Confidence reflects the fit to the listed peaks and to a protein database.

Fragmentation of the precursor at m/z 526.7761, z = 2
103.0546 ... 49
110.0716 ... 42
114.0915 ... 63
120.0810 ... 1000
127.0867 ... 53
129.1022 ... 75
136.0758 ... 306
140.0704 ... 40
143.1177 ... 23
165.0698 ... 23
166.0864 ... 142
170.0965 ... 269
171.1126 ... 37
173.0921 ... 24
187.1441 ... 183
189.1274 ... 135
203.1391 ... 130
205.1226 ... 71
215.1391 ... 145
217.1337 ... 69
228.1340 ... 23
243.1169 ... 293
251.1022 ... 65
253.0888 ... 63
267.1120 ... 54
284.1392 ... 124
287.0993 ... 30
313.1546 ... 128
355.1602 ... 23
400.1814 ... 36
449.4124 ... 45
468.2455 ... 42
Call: IGNDLLNFF - fair, 70%
Matched peaks: 120.08 -> imm F, 166.09 -> y1, 313.15 -> y2, 171.11 -> b2, 400.18 -> b4, 287.10 -> internal GND, 143.12 -> a2

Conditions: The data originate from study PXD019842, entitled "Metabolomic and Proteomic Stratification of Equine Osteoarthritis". Derived from Equus caballus. Sample details: material: synovial fluid; extract: ProteoMiner depleted. Protein digestion was performed with trypsin. Spectra were acquired on Q Exactive.